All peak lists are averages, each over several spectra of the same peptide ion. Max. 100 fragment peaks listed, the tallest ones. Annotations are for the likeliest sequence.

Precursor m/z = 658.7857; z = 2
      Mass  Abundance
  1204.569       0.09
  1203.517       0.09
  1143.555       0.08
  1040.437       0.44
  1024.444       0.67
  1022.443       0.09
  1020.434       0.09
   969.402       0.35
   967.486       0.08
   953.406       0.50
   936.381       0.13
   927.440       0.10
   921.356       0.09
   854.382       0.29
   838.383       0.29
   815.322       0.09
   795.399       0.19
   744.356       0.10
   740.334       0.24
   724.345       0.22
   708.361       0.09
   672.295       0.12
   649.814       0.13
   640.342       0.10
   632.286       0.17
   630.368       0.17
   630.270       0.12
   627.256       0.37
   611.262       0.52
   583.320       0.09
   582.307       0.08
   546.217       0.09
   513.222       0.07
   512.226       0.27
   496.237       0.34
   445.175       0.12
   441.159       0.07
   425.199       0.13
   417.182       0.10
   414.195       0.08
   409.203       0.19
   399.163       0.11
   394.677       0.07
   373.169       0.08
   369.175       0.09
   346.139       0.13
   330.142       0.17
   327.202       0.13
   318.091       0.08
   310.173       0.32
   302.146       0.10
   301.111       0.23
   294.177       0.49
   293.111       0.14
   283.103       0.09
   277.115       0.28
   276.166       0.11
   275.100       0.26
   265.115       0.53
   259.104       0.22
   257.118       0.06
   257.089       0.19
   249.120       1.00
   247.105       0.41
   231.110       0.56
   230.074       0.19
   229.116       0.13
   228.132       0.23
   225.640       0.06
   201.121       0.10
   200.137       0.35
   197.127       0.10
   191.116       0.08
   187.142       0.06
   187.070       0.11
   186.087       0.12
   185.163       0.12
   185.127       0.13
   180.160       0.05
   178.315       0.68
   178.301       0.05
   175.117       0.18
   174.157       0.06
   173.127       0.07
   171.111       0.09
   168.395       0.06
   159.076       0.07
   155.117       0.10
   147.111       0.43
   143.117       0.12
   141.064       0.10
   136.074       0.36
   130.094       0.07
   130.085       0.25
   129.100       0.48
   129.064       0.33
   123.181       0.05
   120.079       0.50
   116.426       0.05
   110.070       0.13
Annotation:
m/z 120.08: immonium F
m/z 129.10: y1-H2O
m/z 130.09: y1-NH3
m/z 147.11: y1
m/z 249.12: a2
m/z 259.10: b2-H2O
m/z 277.12: b2
m/z 301.11: int ADN
m/z 310.17: y2
m/z 318.09: int DSD
m/z 330.14: b3-H2O
m/z 414.20: int ADNL
m/z 425.20: y3
m/z 512.23: y4
m/z 513.22: y4 13C
m/z 627.26: y5
m/z 672.30: b6-H2O
m/z 740.33: y6
m/z 854.38: y7
m/z 969.40: y8
m/z 1022.44: y9-H2O
m/z 1040.44: y9
Candidate peptides:
* EFADNLDSDF[Oxidation]K: very strong, 99%
Mods: oxidation on F10
Monoisotopic mass: 1315.5568 Da
Explained intensity: 33%
Backbone bonds with an ion: 9 of 10
Protein match: Small ribosomal subunit protein uS3 (rpsC, P0A7V3)

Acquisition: Species: Escherichia coli. Tandem mass spectra were obtained by HCD.